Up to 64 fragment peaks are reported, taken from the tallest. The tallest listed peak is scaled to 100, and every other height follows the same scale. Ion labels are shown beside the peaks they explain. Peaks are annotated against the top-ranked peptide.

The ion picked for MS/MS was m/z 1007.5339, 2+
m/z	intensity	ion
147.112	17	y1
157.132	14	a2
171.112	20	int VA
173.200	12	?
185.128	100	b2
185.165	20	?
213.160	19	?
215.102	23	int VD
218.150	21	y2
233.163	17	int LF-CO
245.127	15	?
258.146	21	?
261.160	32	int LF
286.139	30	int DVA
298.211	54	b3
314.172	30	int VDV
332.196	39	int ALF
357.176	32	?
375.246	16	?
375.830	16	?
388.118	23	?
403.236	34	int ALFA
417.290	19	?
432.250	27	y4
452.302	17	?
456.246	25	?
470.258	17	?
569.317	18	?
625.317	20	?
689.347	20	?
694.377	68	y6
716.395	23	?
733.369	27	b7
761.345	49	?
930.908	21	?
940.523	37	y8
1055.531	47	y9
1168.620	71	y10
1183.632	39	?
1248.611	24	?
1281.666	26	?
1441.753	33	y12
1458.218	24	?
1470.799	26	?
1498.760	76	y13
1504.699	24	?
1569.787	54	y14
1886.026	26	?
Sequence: IALFAGC[+57.0215]LLDFVYVDVAK [90%]
Modifications: carbamidomethylation on C7
Elemental formula: C96H148N20O25S
Monoisotopic mass: 2013.0645 Da
Precursor error: -5.6 ppm
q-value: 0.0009
Taxon: Pseudoramibacter alactolyticus
Precursor neutral mass: 2013.053 Da
Residues whose order the peaks leave open: I1-A2, F11-V12, Y13-V14, D15-V16

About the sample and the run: Organisms in this study: Anaerostipes caccae and Pseudoramibacter alactolyticus. Experimental condition: material: cells; time: mid-exponential phase. The protein sample was treated with trypsin for digestion. The spectra come from Q Exactive, and fragmentation was by HCD.